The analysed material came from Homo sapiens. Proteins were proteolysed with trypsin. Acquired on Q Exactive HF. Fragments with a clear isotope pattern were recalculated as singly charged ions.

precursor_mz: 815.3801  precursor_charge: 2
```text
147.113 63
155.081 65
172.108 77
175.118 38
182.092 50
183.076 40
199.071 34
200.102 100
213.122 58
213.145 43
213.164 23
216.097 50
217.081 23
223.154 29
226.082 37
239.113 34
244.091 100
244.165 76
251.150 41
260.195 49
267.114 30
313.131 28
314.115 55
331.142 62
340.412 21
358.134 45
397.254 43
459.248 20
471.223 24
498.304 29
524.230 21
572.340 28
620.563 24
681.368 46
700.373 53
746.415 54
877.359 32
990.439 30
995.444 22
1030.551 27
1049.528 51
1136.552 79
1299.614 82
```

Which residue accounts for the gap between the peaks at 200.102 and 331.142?
The gap is 131.040, which matches methionine (M), residue mass 131.040.

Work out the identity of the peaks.
y1 +K = 147.113, y2 +L = 260.195, y3 +H = 397.254, y4 +T = 498.304, y6 +TF = 746.415, y9 +STD = 1049.528, y10 +S = 1136.552, y11 +Y = 1299.614, b2 +QA = 200.102, b3 +M = 331.142, b2-H2O = 182.092, b2-NH3 = 183.076, b3-H2O = 313.131, b3-NH3 = 314.115, a2 = 172.108, int. TD-H2O = 199.071, int. TD = 217.081, int. HL-CO = 223.154, int. TH = 239.113, int. HL = 251.150

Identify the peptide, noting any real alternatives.
QAMYSSTDTFTHLK (prob. 99%)

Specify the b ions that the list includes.
b2 and b3.

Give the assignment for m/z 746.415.
The ion observed at m/z 746.415 is y6. It represents the last 6 residues (TFTHLK), charge 1+.

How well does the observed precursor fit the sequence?
Calc. m/z 815.3825, error -2.9 ppm.